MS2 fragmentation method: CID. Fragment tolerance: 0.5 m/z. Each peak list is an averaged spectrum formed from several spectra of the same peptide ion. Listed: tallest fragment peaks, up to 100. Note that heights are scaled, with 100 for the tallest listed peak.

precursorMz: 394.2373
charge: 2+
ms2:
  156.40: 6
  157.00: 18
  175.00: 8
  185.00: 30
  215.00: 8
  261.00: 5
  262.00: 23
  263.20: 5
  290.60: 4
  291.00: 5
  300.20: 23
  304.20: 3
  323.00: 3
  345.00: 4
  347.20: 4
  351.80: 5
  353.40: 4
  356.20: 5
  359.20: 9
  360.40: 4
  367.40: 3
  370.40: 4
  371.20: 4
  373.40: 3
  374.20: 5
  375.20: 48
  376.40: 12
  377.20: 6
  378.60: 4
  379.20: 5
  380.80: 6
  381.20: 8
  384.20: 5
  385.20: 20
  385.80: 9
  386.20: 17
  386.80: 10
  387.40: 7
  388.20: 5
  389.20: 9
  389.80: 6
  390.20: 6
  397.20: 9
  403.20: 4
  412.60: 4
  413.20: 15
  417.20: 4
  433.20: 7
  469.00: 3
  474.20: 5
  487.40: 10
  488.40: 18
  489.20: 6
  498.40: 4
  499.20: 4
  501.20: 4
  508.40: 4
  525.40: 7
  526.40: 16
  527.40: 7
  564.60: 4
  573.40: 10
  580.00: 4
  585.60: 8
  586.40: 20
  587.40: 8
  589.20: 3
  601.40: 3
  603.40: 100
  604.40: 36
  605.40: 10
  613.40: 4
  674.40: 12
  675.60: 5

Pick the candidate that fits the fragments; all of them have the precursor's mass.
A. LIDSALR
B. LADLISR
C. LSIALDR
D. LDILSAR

B
For the b and y ions, the match counts are 4 for A, 11 for B, 9 for C and 3 for D.

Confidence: 99%
Assignments:
157.00,a2 or y1-H2O
175.00,y1
185.00,b2
262.00,y2
300.20,b3
375.20,y3
376.40,y3 isotope
385.20,prec-H2O++
413.20,b4
488.40,y4
489.20,y4 isotope
508.40,b5-H2O
526.40,b5
527.40,b5 isotope
586.40,y5-NH3
587.40,y5-NH3 isotope
603.40,y5
604.40,y5 isotope
613.40,b6
674.40,y6
675.60,y6 isotope